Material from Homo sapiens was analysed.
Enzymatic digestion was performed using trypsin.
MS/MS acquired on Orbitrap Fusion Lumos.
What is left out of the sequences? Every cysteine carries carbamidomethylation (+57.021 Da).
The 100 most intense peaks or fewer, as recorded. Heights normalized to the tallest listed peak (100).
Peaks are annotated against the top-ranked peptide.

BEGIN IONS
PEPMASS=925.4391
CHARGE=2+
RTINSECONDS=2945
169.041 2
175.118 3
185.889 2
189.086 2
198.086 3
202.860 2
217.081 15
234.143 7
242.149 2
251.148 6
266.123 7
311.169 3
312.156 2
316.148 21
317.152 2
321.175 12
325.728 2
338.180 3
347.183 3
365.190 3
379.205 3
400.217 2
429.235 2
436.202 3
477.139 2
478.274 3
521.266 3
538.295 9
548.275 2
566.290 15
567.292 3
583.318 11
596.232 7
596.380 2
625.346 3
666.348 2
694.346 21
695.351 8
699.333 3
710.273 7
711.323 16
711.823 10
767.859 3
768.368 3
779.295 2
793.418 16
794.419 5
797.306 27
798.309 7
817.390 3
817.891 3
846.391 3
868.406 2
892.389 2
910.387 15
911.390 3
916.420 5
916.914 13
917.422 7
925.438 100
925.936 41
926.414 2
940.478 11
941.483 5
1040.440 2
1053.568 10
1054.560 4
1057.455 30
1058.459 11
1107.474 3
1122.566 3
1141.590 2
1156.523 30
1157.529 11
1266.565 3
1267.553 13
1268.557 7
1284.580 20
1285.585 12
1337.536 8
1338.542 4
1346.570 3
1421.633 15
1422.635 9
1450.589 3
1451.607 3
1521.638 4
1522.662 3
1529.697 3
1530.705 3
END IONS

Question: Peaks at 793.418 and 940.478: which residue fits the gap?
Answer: That is a gap of 147.060, so it matches phenylalanine (F) (residue mass 147.068).

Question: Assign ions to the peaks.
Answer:
  925.438 parent++
  925.936 parent++ M+1
  1156.523 y10
  1057.455 y9
  797.306 y7
  694.346 b6
  316.148 b3
  1284.580 y11
  793.418 b7
  711.323 y12++
  1421.633 y12
  910.387 y8
  217.081 b2
  566.290 b5
  1267.553 y11-NH3
  916.914 parent-NH3++
  1285.585 y11 M+1
  321.175 y3
  940.478 b8
  1157.529 y10 M+1
  1058.459 y9 M+1
  1053.568 b9
  711.823 y12++ M+1
  538.295 a5
  1422.635 y12 M+1
  695.351 b6 M+1
  917.422 parent-NH3++ M+1
  596.232 y5
  710.273 y6
  1268.557 y11-NH3 M+1
  266.123 int HQ
  798.309 y7 M+1
  234.143 y2
  251.148 int LH
  794.419 b7 M+1
  941.483 b8 M+1
  365.190 int HQV
  379.205 int LHQ
  817.390 y14++
  436.202 y4
  911.390 y8 M+1
  1529.697 b13
  478.274 int VLHQ
  767.859 y13++
  1266.565 y11-H2O
  817.891 y14++ M+1
  567.292 b5 M+1
  1530.705 b13 M+1
  429.235 b4
  317.152 b3 M+1
  779.295 y7-H2O
  477.139 int SNCD
  189.086 a2
  548.275 b5-H2O

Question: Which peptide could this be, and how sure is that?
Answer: SEVLHQVFISNCDSSK, 99%

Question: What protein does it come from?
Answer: N-acetylgalactosaminyltransferase 7 (GALNT7, Q86SF2), residues 629 to 644.

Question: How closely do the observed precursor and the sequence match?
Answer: Computed m/z 925.4411, giving -2.1 ppm error.